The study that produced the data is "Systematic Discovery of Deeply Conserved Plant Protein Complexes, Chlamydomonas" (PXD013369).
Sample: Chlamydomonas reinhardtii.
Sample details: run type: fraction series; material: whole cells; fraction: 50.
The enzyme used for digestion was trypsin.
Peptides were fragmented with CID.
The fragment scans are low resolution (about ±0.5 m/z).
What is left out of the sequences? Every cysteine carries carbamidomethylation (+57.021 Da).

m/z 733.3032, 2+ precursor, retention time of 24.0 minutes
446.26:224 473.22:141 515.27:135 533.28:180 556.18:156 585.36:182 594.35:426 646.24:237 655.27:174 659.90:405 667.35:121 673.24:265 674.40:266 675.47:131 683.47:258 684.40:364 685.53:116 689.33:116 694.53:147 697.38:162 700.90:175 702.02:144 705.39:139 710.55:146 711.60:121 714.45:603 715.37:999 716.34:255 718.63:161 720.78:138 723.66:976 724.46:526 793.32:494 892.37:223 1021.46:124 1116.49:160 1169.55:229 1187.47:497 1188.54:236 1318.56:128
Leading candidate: EGEEEVGKEEAME
Confidence: firm, 99%
PTMs: none
Calculated monoisotopic mass: 1464.5926 Da
Precursor error: -0.5 ppm
Share of listed intensity explained: 33%
Bond coverage: 6 of 12
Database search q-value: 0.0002
Precursor neutral mass: 1464.592 Da
Identified fragments:
ion	m/z
b5-H2O	556.18
b11++	594.35
b6-H2O	655.27
b12++ or y12-H2O++	659.90
b6	673.24
y7	793.32
y8	892.37
y9	1021.46
b10	1116.49
b11-H2O	1169.55
b11	1187.47
b11 13C	1188.54
b12	1318.56